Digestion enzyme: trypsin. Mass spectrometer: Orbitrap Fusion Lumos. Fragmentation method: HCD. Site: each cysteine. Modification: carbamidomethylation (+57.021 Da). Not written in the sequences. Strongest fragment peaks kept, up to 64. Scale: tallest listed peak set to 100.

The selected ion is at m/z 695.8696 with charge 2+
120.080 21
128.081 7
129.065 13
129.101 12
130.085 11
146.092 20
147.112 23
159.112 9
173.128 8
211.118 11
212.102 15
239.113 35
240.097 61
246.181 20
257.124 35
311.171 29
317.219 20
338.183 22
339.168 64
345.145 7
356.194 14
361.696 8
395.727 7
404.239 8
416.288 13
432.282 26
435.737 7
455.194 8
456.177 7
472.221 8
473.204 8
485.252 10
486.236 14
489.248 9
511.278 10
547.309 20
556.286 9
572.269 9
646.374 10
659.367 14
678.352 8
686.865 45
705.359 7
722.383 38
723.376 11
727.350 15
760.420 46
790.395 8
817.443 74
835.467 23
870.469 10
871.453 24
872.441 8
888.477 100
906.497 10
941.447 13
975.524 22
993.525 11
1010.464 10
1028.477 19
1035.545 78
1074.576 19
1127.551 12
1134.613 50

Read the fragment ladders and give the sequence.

The precursor at m/z 695.8696 with charge 2+ has a neutral mass of 1389.725 Da.

y ladder, starting at 19.018 for water plus a proton, read from the C-terminus:
y1 147.112: +128.094 = K
y2 246.181: +99.069 = V
y4 432.282: +186.101 = perhaps S + V (order unknown)
y5 547.309: +115.027 = D
y6 646.374: +99.065 = V
y7 760.420: +114.046 = N
y8 817.443: +57.023 = G
y9 888.477: +71.034 = A
y10 1035.545: +147.068 = F
y11 1134.613: +99.068 = V
Going from the last y ion to the whole peptide (MH+): 256.12 = maybe Q + Q

b ions, from the N-terminus, starting at a proton (1.007):
b2 257.124: +256.117 = maybe Q + Q
b3 356.194: +99.070 = V

So far the sequence reads [256.117]VFAGNVD[186.101]VK, with masses in place of the unread parts.

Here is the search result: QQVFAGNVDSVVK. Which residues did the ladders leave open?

256.117: QQ, 256.117 by calculation
186.101: SV, 186.100 by calculation
Whole peptide: calculated 1389.725 Da, measured 1389.725.

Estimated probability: 99%
Identified fragments:
120.080: imm F
129.065: internal-AG
129.101: y1-H2O
130.085: y1-NH3
147.112: y1
239.113: b2-H2O
240.097: b2-NH3
246.181: y2
257.124: b2
338.183: b3-H2O
339.168: b3-NH3
356.194: b3
432.282: y4
435.737: y9-H2O++
485.252: b4-H2O
486.236: b4-NH3
547.309: y5
556.286: b5-H2O
646.374: y6
686.865: prec-H2O++
727.350: b7-H2O
760.420: y7
817.443: y8
870.469: y9-H2O
871.453: y9-NH3
888.477: y9
941.447: b9-H2O
1028.477: b10-H2O
1035.545: y10
1127.551: b11-H2O
1134.613: y11